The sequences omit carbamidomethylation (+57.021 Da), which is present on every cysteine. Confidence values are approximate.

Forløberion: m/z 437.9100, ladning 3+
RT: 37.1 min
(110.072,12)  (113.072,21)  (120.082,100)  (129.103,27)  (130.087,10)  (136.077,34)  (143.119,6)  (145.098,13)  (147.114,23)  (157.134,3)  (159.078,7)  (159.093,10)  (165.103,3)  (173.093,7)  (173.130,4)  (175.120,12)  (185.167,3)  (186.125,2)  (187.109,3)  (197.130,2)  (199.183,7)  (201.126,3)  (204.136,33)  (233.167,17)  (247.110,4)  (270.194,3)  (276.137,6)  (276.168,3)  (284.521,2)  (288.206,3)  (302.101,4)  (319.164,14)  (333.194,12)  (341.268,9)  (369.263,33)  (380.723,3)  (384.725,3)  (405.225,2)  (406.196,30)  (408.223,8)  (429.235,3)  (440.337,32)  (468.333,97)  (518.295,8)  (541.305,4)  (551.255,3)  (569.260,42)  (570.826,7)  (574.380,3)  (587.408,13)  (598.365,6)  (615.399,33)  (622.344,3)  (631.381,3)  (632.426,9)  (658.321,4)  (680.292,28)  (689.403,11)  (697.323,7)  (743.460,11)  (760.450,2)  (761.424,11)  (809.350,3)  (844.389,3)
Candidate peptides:
- RIVVFQYSDGK: 0.99
Modifications: none
Formula: C60H94N16O17
Error: +7.5 ppm
Intensity explained: 71%
Taxon: Homo sapiens
Observed mass: 1310.708 Da
Residues whose order the peaks leave open: R1-I2
Peaks accounted for: 147.11 (y(1)), 204.14 (y(2)), 319.16 (y(3)), 406.20 (y(4)), 569.26 (y(5)), 697.32 (y(6)), 844.39 (y(7)), 270.19 (b(2)), 369.26 (b(3)), 468.33 (b(4)), 615.40 (b(5)), 743.46 (b(6)), 129.10 (y(1)-H2O), 130.09 (y(1)-NH3), 186.13 (y(2)-H2O), 187.11 (y(2)-NH3), 551.26 (y(5)-H2O), 680.29 (y(6)-NH3), 341.27 (a(3)), 440.34 (a(4)), 587.41 (a(5)), 276.14 (int FQ), 120.08 (imm(F)), 136.08 (imm(Y))

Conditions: The sample was prepared from Homo sapiens. The fragmentation method was HCD.